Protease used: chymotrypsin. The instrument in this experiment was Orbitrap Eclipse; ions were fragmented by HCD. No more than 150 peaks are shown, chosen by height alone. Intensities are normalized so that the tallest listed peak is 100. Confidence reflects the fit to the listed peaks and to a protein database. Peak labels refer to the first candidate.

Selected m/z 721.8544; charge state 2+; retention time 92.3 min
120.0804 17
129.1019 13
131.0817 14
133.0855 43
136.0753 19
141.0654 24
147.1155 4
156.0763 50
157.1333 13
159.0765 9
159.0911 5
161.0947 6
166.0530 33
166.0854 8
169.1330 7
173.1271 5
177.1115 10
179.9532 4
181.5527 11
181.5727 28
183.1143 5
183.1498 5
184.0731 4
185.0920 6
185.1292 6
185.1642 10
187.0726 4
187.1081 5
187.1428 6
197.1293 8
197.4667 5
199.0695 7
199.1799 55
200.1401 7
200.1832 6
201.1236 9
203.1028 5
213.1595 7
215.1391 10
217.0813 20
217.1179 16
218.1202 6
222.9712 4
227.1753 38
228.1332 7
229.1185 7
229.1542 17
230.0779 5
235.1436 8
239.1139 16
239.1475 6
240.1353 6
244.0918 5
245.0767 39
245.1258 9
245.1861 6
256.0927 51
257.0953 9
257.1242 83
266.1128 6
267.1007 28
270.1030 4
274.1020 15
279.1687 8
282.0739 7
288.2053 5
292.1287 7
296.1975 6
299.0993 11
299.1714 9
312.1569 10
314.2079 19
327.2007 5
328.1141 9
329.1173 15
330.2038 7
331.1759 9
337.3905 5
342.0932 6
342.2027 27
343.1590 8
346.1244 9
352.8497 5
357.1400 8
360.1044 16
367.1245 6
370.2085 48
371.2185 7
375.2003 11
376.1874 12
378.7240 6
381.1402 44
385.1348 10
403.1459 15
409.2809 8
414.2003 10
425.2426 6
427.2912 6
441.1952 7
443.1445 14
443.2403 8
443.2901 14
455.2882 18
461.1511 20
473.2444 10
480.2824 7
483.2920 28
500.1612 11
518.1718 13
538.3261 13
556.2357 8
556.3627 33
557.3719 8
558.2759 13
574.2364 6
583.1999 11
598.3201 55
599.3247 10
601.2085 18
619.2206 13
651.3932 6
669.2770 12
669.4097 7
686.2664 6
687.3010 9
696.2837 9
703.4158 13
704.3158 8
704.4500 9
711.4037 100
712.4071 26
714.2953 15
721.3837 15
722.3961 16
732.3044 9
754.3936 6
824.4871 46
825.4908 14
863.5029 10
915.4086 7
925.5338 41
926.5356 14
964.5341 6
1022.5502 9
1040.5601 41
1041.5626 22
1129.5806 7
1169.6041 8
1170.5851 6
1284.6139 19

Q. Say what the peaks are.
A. 156.0763 (y1+ +H) | 257.1242 (y2+ +T) | 370.2085 (y3+ +I) | 483.2920 (y4+ +I) | 598.3201 (y5+ +D) | 711.4037 (y6+ +I) | 824.4871 (y7+ +I) | 925.5338 (y8+ +T) | 1040.5601 (y9+ +D) | 1169.6041 (y10+ +E) | 159.0765 (b2+ +GT) | 274.1020 (b3+ +D) | 403.1459 (b4+ +E) | 518.1718 (b5+ +D) | 619.2206 (b6+ +T) | 732.3044 (b7+ +I) | 239.1139 (y2-H2O+) | 1022.5502 (y9-H2O+) | 141.0654 (b2-H2O+) | 256.0927 (b3-H2O+) | 385.1348 (b4-H2O+) | 500.1612 (b5-H2O+) | 601.2085 (b6-H2O+) | 714.2953 (b7-H2O+) | 131.0817 (a2+) | 187.1428 (internal-TI-CO) | 197.1293 (internal-TI-H2O) | 199.0695 (internal-TD-H2O) | 199.1799 (internal-II-CO) | 201.1236 (internal-ID-CO) | 215.1391 (internal-TI) | 217.0813 (internal-TD) | 227.1753 (internal-II) | 229.1185 (internal-ID) | 245.0767 (internal-DE) | 328.1141 (internal-TDE-H2O) | 342.0932 (internal-DED-H2O) | 342.2027 (internal-IID) | 346.1244 (internal-TDE) | 360.1044 (internal-DED) | 455.2882 (internal-IIDI) | 461.1511 (internal-TDED) | 200.1832 (internal-II-CO 13C) | 257.0953 (b3-H2O+ 13C) | 599.3247 (y5+ 13C) | 712.4071 (y6+ 13C) | 825.4908 (y7+ 13C) | 926.5356 (y8+ 13C) | 1041.5626 (y9+ 13C)

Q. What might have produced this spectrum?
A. GTDEDTIIDIITH (high)

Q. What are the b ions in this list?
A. b2, b3, b4, b5, b6 and b7.

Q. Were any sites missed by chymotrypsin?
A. The peptide contains none.

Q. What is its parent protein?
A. Annexin A6 (ANXA6, P08133), residues 380 to 392.